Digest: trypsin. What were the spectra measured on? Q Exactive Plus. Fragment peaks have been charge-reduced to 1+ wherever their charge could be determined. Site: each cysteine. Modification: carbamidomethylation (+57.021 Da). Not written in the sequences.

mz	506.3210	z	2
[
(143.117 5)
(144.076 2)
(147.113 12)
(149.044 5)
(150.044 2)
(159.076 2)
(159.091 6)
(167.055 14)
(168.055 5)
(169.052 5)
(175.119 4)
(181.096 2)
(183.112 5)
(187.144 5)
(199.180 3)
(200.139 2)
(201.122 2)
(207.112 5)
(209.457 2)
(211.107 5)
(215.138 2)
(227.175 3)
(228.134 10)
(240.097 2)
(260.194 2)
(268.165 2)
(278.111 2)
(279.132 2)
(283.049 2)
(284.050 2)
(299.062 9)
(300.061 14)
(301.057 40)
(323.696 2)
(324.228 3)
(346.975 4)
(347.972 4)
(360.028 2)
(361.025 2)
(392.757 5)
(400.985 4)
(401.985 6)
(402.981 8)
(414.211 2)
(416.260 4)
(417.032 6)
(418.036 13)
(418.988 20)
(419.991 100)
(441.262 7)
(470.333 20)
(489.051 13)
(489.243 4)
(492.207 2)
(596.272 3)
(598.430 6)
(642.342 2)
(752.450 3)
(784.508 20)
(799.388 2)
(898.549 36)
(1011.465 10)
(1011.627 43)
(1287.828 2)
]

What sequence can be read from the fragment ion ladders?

Given a precursor m/z of 506.3210 and a charge of 2+, the neutral mass equals 1010.627 Da.

With water plus a proton (19.018) as the starting point, the y ladder from the C-terminus reads:
y1 147.113: +128.095 = K
y2 260.194: +113.081 = L/I
y4 470.333: +210.139 = tentatively L/I + P, order unknown
y5 598.430: +128.097 = K
y6 784.508: +186.078 = W
y7 898.549: +114.041 = N
Remainder from the last y ion to MH+: 113.09 = L/I

b ions read from the N-terminal end; the starting point is a proton (1.007):
b2 228.134: +227.127 = tentatively A + R, or L/I + N, or Q + V, order unknown
b3 414.211: +186.077 = W
b(n) 752.450: +338.239 = a gap of unknown composition
From the final b ion to the full peptide (MH+, water subtracted): 241.17 = tentatively K + L/I, order unknown

These singly charged ions give only part of the sequence: LNWK<210.139>LK. L = Leu or Ile.

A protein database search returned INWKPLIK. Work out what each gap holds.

210.139: PL, 210.137 by calculation
Peptide mass: 1010.628 Da (calculated).

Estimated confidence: very strong, 99%
Assigned peaks: 147.11: y1, 159.09: W immonium, 200.14: a2, 211.11: b2-NH3, 228.13: b2, 260.19: y2, 324.23: PLI internal, 392.76: y6²⁺, 414.21: b3, 441.26: y7-NH3²⁺, 470.33: y4, 598.43: y5, 752.45: b6, 784.51: y6, 898.55: y7, 1011.63: parent